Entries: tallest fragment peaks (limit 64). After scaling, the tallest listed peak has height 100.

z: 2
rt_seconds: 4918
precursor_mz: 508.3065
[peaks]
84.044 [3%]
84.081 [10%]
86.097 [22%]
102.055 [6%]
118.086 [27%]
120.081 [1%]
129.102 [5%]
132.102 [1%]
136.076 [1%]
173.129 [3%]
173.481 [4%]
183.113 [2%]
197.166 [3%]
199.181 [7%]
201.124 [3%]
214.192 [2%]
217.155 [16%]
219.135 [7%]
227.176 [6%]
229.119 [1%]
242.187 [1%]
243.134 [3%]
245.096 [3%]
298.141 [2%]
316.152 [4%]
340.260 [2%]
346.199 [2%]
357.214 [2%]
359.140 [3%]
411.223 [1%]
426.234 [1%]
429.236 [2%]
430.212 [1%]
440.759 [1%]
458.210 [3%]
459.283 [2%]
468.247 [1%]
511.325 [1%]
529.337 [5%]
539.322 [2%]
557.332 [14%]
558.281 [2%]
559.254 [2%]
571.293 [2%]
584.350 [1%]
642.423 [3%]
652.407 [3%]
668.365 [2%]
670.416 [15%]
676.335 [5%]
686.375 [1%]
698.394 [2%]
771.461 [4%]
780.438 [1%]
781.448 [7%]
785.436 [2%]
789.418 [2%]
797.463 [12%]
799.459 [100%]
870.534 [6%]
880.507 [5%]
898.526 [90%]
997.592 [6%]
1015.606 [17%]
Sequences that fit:
- KIDSILEVV: secure
Formula: C46H82N10O15
Precursor mass error: +2.3 ppm
Matched intensity: 82%
Species: Homo sapiens
Stretches of unproven order: K1-I2, S4-I5
Peak identities: 799.459 [b7], 898.526 [b8], 118.086 [y1], 86.097 [imm(L/I)], 1015.606 [p], 217.155 [y2], 670.416 [b6], 557.332 [b5], 84.081 [imm(K-NH3)], 199.181 [internal IL-CO], 781.448 [b7-H2O], 227.176 [internal IL], 870.534 [a8], 102.055 [imm(E)], 529.337 [a5], 771.461 [a7], 316.152 [internal IDS], 84.044 [imm(E-H2O)], 201.124 [internal SI], 652.407 [b6-H2O], 173.129 [internal SI-CO], 243.134 [internal LE], 642.423 [a6], 357.214 [b3], 214.192 [a2], 539.322 [b5-H2O], 298.141 [internal IDS-H2O], 183.113 [internal SI-H2O], 346.199 [y3], 429.236 [internal IDSI], 459.283 [y4], 229.119 [internal ID], 426.234 [b4-H2O], 242.187 [b2], 440.759 [b8-H2O++]

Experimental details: Organism(s): Homo sapiens. Conditions of this sample: run type: fraction series; strain: SK-N-MC expressing HLA-A*02:01; material: cells; health: Ewing sarcoma; treatment: untreated; extract: HLA class I peptides (bb7.2 immunoprecipitation); fraction: 1. Was there a digestion step? No, the peptides were measured without protease treatment. Spectra were acquired on Orbitrap Fusion.